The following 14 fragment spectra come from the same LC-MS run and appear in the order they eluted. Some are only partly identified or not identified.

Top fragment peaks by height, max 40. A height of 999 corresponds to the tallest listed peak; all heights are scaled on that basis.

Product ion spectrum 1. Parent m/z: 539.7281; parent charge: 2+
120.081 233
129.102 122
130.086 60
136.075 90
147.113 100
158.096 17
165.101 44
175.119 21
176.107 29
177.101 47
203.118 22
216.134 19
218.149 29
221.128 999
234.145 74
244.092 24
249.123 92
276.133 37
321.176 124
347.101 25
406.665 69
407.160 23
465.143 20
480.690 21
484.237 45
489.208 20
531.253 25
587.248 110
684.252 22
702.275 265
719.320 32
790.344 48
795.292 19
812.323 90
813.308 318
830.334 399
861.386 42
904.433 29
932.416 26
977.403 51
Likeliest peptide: TFQDCYSSK, 0.99
Elemental formula: C46H67N11O17S
Intensity explained: 88%
Annotated peaks: {"immonium F": 120.081, "y(1)-H2O": 129.102, "y(1)-NH3": 130.086, "immonium Y": 136.075, "y(1)": 147.113, "y(2)-H2O": 216.134, "a(2)": 221.128, "y(2)": 234.145, "internal-QD": 244.092, "b(2)": 249.123, "internal-FQ": 276.133, "y(3)": 321.176, "internal-QDC": 347.101, "y(7)-H2O^2+": 406.665, "y(7)-NH3^2+": 407.160, "y(8)-NH3^2+": 480.690, "y(4)": 484.237, "y(8)^2+": 489.208, "y(5)": 587.248, "y(6)": 702.275, "y(7)-H2O": 812.323, "y(7)-NH3": 813.308, "y(7)": 830.334, "y(8)": 977.403}

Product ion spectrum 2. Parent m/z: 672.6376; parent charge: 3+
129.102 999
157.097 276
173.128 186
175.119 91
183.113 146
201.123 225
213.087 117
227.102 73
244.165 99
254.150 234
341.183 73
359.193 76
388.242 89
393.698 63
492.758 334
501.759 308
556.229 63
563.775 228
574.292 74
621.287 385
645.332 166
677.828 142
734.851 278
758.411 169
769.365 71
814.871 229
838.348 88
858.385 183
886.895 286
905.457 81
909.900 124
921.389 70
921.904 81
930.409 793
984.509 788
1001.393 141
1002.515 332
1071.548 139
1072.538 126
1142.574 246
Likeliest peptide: GVSGSC[Carbamidomethyl]NID[Dehydrated]VVC[Carbamidomethyl]PEGDGRR, 0.35; alternatively GVSGSC[Carbamidomethyl]NIDVVC[Carbamidomethyl]PE[Dehydrated]GDGRR, 0.10; alternatively GVSGSC[Carbamidomethyl]NIDVVC[Carbamidomethyl]PEGD[Dehydrated]GRR, 0.10
The fragments leave the site open.
Annotated peaks, assuming the first: {"a(2)": 129.102, "b(2)": 157.097, "y(1)": 175.119, "internal-PE": 227.102, "y(3)": 388.242, "y(7)^2+": 393.698, "y(10)-H2O^2+": 563.775, "y(11)^2+": 621.287, "y(12)^2+": 677.828, "y(13)^2+": 734.851, "y(7)-NH3": 769.365, "y(14)^2+": 814.871, "y(15)^2+": 858.385, "y(16)^2+": 886.895, "b(18)^2+": 921.389, "y(17)-NH3^2+": 921.904, "y(17)^2+": 930.409}

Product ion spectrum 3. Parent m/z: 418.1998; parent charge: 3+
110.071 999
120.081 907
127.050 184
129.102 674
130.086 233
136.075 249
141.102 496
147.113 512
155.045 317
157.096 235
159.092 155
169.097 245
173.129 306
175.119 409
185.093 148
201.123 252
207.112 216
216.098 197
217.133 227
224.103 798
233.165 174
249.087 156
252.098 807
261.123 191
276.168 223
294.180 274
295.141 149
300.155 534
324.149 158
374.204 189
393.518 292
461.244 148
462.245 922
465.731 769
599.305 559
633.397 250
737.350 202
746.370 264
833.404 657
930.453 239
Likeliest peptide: GN[Ammonia-loss]PAPSFHWTR, 0.70
Annotated peaks: {"immonium H": 110.071, "immonium F": 120.081, "a(2)": 127.050, "internal-PA-CO": 141.102, "b(2)": 155.045, "internal-PS-CO": 157.096, "immonium W": 159.092, "internal-PA": 169.097, "y(1)": 175.119, "internal-PS": 185.093, "a(3)": 224.103, "b(3)": 252.098, "y(2)": 276.168, "y(4)^2+": 300.155, "y(3)": 462.245, "y(7)^2+": 465.731, "y(4)": 599.305, "y(5)": 746.370, "y(6)": 833.404, "y(7)": 930.453}

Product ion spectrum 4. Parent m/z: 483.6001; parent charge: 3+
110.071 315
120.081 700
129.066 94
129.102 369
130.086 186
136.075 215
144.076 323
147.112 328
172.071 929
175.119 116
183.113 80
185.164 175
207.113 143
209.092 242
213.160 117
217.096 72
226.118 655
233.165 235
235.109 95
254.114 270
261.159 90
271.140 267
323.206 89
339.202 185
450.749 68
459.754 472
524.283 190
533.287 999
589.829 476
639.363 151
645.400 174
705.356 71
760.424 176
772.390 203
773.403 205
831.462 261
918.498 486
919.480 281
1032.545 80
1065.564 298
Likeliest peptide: [Carbamyl]-QVLFSADDRVKK, 0.85
Elemental formula: C63H105N19O20
Intensity explained: 75%
Annotated peaks: {"immonium F": 120.081, "y(1)-H2O": 129.102, "y(1)-NH3": 130.086, "a(1)": 144.076, "y(1)": 147.112, "b(1)": 172.071, "internal-VL-CO": 185.164, "internal-FS-CO": 207.113, "internal-VL": 213.160, "internal-FS-H2O": 217.096, "internal-LF-CO": 233.165, "internal-FS": 235.109, "b(2)-NH3": 254.114, "internal-LF": 261.159, "b(2)": 271.140, "y(5)^2+": 323.206, "y(8)-H2O^2+": 450.749, "y(8)^2+": 459.754, "y(9)-H2O^2+": 524.283, "y(9)^2+": 533.287, "y(10)^2+": 589.829, "y(11)^2+": 639.363, "y(5)": 645.400, "y(6)": 760.424, "y(7)": 831.462, "y(8)": 918.498, "y(9)": 1065.564}

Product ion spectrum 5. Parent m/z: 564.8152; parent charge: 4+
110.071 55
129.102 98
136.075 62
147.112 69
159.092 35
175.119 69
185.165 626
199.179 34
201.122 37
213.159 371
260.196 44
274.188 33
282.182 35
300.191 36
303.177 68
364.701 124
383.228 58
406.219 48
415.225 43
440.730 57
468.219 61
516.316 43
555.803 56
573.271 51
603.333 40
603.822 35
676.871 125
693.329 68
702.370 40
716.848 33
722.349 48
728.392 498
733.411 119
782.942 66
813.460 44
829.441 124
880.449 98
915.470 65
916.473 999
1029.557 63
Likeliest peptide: VLGPLADYLVVNVSSPNTAGLR as its M+1 isotope, 0.60
Annotated peaks: {"immonium Y": 136.075, "y(1)": 175.119, "a(2)": 185.165, "b(2)": 213.159, "internal-PLA": 282.182, "y(7)^2+": 364.701, "y(7)": 728.392, "b(8)": 829.441}

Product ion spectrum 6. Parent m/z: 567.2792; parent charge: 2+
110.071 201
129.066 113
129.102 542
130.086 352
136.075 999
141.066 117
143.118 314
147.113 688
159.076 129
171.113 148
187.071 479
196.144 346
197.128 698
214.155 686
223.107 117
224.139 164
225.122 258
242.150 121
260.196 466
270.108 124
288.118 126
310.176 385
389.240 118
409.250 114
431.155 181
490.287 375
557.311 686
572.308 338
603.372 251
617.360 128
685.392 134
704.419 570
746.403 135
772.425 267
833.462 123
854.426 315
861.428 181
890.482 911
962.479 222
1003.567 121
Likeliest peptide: ES[Dehydrated]YSIYVYK, 0.50; alternatively E[Dehydrated]SYSIYVYK, 0.35
The fragments leave the site open.
Annotated peaks, assuming the first: {"y(1)-H2O": 129.102, "y(1)-NH3": 130.086, "immonium Y": 136.075, "y(1)": 147.113, "y(2)": 310.176, "b(4)-H2O": 431.155, "y(4)": 572.308, "y(5)": 685.392, "y(6)": 772.425}

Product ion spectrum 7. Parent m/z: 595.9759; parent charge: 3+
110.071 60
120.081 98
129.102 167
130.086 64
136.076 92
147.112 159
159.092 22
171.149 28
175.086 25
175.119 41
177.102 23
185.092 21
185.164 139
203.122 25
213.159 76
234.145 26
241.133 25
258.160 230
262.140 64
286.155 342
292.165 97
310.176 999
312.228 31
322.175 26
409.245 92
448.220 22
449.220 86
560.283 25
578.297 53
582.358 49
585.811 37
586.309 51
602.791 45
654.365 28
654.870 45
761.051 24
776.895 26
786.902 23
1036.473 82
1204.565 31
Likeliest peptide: VIVVGNPANTNC[Carbamidomethyl]LTAS[Formyl]K, 0.25; alternatively VIVVGNPANT[Formyl]NC[Carbamidomethyl]LTASK, 0.05; alternatively VIVVGNPANTNC[Carbamidomethyl]LT[Formyl]ASK, 0.05
The fragments leave the site open.
Annotated peaks, assuming the first: {"y(1)-H2O": 129.102, "y(1)-NH3": 130.086, "y(1)": 147.112, "a(2)": 185.164, "b(2)": 213.159, "y(2)": 262.140, "b(3)": 312.228, "b(6)": 582.358, "y(11)^2+": 602.791, "y(9)": 1036.473, "y(11)": 1204.565}

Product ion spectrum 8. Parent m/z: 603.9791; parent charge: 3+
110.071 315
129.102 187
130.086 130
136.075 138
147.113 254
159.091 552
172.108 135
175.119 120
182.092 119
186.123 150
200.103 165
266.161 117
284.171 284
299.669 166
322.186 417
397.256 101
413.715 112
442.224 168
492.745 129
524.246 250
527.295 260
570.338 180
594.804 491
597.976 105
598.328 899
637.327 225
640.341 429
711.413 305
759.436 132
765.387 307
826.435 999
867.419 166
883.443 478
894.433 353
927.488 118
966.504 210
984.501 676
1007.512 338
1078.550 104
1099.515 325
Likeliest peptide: Q[Deamidated]RLQALDTGWNELHK, 0.55; alternatively QRLQ[Deamidated]ALDTGWNELHK, 0.35
The fragments leave the site open.
Annotated peaks, assuming the first: {"immonium H": 110.071, "y(1)-H2O": 129.102, "y(1)-NH3": 130.086, "y(1)": 147.113, "immonium W": 159.091, "internal-QA-CO": 172.108, "internal-QA": 200.103, "y(2)-H2O": 266.161, "y(2)": 284.171, "b(5)^2+": 299.669, "y(3)": 397.256, "y(6)^2+": 413.715, "y(7)^2+": 442.224, "y(8)^2+": 492.745, "b(4)": 527.295, "a(5)": 570.338, "precursor-H2O^3+": 597.976, "b(5)": 598.328, "y(5)": 640.341, "b(6)": 711.413, "b(7)": 826.435, "y(7)": 883.443, "b(8)": 927.488, "b(9)-H2O": 966.504, "b(9)": 984.501, "y(9)": 1099.515}

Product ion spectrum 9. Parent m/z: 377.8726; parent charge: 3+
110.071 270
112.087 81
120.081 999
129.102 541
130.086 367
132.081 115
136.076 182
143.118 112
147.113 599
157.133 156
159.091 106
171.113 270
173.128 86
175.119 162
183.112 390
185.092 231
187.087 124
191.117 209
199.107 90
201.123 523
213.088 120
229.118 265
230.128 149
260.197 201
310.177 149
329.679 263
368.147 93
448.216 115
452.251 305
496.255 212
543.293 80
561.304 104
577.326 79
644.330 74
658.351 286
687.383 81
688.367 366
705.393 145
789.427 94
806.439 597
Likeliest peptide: LDPTQT[Dehydrated]SFLK, 0.55; alternatively LDPTQTS[Dehydrated]FLK, 0.30
The fragments leave the site open.
Annotated peaks, assuming the first: {"immonium F": 120.081, "y(1)-H2O": 129.102, "y(1)-NH3": 130.086, "y(1)": 147.113, "internal-PT-CO": 171.113, "internal-DP-CO": 185.092, "internal-PT": 199.107, "a(2)": 201.123, "internal-DP": 213.088, "b(2)": 229.118, "y(2)": 260.197, "y(8)^2+": 452.251, "y(6)-H2O": 687.383, "y(6)-NH3": 688.367, "y(6)": 705.393, "y(7)": 806.439}

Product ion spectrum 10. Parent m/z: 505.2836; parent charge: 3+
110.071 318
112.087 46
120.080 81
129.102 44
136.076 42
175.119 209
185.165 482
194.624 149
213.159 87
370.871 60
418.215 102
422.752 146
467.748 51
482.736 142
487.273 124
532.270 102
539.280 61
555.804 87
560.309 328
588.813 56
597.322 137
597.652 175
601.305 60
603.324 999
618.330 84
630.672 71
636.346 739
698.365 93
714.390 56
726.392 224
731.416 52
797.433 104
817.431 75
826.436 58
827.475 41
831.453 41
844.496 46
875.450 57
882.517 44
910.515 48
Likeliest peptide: RMHLELREGLTR as its M+3 isotope, 0.90
Elemental formula: C63H111N23O18S
Intensity explained: 19%
Annotated peaks: {"immonium H": 110.071, "immonium R-NH3": 112.087, "y(1)": 175.119, "y(7)^2+": 422.752, "y(8)^2+": 487.273, "b(10)^2+": 618.330, "y(6)-NH3": 714.390, "y(6)": 731.416, "y(7)-NH3": 827.475, "y(7)": 844.496}

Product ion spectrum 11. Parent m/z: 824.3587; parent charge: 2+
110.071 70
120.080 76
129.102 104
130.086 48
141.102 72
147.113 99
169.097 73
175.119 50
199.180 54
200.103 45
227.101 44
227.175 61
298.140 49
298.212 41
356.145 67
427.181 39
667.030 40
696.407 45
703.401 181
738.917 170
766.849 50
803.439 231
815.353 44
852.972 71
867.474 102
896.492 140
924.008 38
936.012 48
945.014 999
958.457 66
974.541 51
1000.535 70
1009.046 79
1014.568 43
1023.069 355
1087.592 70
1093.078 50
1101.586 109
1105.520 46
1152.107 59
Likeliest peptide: DIRPYC[Carbamidomethyl]YW[Dioxidation]DAEK, 0.35
Annotated peaks: {"y(1)-H2O": 129.102, "y(1)-NH3": 130.086, "y(1)": 147.113, "y(11)^2+": 766.849, "precursor-H2O^2+": 815.353}

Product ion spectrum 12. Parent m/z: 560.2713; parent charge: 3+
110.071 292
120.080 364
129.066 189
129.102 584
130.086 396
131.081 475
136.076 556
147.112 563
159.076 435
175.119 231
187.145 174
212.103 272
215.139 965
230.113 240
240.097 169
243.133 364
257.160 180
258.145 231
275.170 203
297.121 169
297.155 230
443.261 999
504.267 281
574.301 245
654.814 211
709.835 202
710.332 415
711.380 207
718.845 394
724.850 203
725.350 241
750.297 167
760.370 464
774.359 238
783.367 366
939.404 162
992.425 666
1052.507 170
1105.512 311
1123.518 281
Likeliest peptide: LEQGQAIDDLMPAQK plus a sodium ion in place of a proton (+21.982 Da), site not determined, 0.90
Annotated peaks: {"y(1)-H2O": 129.102, "y(1)-NH3": 130.086, "y(1)": 147.112, "a(2)": 215.139, "b(2)": 243.133, "y(2)-H2O": 257.160, "y(2)-NH3": 258.145, "y(2)": 275.170, "internal-PAQ": 297.155, "y(4)": 443.261, "y(5)": 574.301, "y(12)^2+": 654.814, "y(13)-H2O^2+": 709.835, "y(13)-NH3^2+": 710.332, "y(13)^2+": 718.845, "y(14)-H2O^2+": 774.359, "y(14)^2+": 783.367, "b(9)": 992.425, "y(9)": 1052.507, "b(10)": 1105.512}

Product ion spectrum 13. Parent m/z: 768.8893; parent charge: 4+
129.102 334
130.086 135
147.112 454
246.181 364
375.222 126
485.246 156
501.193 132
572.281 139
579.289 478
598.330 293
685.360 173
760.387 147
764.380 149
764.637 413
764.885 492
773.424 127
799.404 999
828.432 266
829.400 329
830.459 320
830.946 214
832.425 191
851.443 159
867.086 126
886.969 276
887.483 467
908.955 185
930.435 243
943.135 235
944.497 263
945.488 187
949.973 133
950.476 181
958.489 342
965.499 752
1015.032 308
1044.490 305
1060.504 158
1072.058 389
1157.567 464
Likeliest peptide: [Carbamyl]-DRVALSNMNVIDRKPYPDDENLVEVK, 0.40
Annotated peaks: {"y(1)-H2O": 129.102, "y(1)-NH3": 130.086, "y(1)": 147.112, "y(2)": 246.181, "y(3)": 375.222, "b(4)": 485.246, "b(10)^2+": 572.281, "y(10)^2+": 579.289, "b(5)": 598.330, "b(6)": 685.360, "b(13)^2+": 764.380, "precursor-NH3^4+": 764.637, "y(13)-NH3^2+": 764.885, "b(7)": 799.404, "b(14)^2+": 828.432, "b(21)^3+": 829.400, "y(7)": 830.459, "y(14)^2+": 851.443, "b(22)^3+": 867.086, "y(15)^2+": 908.955, "b(8)": 930.435, "b(24)^3+": 943.135, "y(8)": 945.488, "b(16)-NH3^2+": 949.973, "b(16)-NH3^2+ isotope": 950.476, "b(16)^2+": 958.489, "y(16)^2+": 965.499, "y(17)^2+": 1015.032, "b(9)": 1044.490, "y(9)": 1060.504, "y(18)^2+": 1072.058, "y(10)": 1157.567}

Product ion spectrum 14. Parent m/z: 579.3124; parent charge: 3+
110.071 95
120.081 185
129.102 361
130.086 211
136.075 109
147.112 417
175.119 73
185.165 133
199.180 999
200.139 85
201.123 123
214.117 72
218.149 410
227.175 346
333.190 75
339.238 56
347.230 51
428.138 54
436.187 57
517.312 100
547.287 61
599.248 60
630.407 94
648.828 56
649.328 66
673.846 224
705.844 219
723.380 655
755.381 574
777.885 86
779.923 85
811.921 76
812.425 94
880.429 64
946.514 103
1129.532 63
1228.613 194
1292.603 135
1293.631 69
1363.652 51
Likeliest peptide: LIVNLM[Oxidation]RPLAYCDAK, 0.98
Elemental formula: C77H130N20O21S2
Intensity explained: 76%
Annotated peaks: {"y(1)-H2O": 129.102, "y(1)-NH3": 130.086, "immonium Y": 136.075, "y(1)": 147.112, "a(2)": 199.180, "y(2)-H2O": 200.139, "y(2)-NH3": 201.123, "internal-VN": 214.117, "y(2)": 218.149, "b(2)": 227.175, "y(4)": 436.187, "y(5)": 599.248, "y(11)^2+": 648.828, "y(11)^2+ isotope": 649.328, "y(12)-CH4SO^2+": 673.846, "y(12)^2+": 705.844, "y(13)-CH4SO^2+": 723.380, "y(13)^2+": 755.381, "y(14)-CH4SO^2+": 779.923, "y(14)^2+": 811.921, "y(14)^2+ isotope": 812.425, "y(8)": 880.429}

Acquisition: The study's record names Homo sapiens and Mus musculus. The study asks what sacsin, the protein lost in the neurodegenerative ataxia ARSACS, does in neurons. Endogenous sacsin was immunoprecipitated from SH-SY5Y cells differentiated into neurons, with SACS knockout cells as the negative control, to find its interactors. Label-free proteomics compared cerebella of 5-month-old Sacs knockout and wild-type mice (3 each, each injected twice). Conditions of this sample: strain: C57BL/6; material: cerebellum; genotype: Sacs knockout; extract: whole tissue lysate (8 M urea); method: Orbitrap Exploris 480. Digestion of the proteins employed trypsin. Ion dissociation was performed by HCD.